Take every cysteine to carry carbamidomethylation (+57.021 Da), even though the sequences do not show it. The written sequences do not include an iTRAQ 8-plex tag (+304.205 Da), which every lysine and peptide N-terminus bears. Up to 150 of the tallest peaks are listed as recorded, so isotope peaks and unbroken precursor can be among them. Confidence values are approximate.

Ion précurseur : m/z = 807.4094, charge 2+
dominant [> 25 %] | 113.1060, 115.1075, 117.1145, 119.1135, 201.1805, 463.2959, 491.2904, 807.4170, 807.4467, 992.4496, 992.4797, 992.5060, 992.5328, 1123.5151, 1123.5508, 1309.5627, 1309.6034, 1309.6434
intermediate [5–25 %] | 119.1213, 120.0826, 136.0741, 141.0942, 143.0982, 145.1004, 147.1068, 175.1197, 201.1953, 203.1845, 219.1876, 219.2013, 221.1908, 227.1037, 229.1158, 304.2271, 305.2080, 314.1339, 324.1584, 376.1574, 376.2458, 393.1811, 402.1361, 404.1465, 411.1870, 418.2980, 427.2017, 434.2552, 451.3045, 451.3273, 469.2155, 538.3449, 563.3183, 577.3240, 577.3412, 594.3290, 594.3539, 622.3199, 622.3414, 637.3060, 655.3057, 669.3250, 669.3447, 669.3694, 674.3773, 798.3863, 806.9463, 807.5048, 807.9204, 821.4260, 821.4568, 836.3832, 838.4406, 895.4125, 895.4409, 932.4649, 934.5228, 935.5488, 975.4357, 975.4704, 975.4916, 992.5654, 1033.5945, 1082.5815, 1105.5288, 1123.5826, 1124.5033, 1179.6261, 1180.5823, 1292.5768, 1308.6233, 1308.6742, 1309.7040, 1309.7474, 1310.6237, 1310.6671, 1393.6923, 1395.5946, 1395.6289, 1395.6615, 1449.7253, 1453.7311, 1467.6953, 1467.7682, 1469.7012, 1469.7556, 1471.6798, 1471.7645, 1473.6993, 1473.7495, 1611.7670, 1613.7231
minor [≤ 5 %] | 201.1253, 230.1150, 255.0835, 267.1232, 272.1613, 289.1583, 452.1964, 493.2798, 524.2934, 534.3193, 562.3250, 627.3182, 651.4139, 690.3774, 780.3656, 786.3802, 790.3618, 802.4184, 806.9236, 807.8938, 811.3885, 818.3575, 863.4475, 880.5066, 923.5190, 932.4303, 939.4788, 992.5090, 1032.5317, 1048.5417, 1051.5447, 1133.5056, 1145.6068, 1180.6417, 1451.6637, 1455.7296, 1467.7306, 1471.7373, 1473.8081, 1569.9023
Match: WMPPESIMYR - 0.99
Molecular formula: C67[13C]7H112N17[15N]O18S2; Precursor error: -0.4 ppm; Bond coverage: 8 of 9; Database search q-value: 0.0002; Observed mass: 1612.804 Da
Fragment ions: 175.1197 (y1), 469.2155 (y3), 669.3447 (y5), 798.3863 (y6), 895.4409 (y7), 992.4797 (y8), 1123.5151 (y9), 491.2904 (b1), 622.3414 (b2), 1032.5317 (b6), 1145.6068 (b7), 452.1964 (y3-NH3), 780.3656 (y6-H2O), 975.4704 (y8-NH3), 1105.5288 (y9-H2O), 463.2959 (a1), 594.3290 (a2), 807.4170 (precursor 2+), 314.1339 (internal-PES), 324.1584 (internal-PPE), 411.1870 (internal-PPES), 136.0741 (Imm-Y), 113.1060 (reporter), 115.1075 (reporter), 117.1145 (reporter), 119.1135 (reporter), 119.1213 (reporter)

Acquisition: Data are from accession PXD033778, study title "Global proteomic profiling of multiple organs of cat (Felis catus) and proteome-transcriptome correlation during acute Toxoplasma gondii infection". Biological source: Felis catus. The sample: time: 7 days post-infection. The digestion used trypsin. The instrument used was TripleTOF 5600.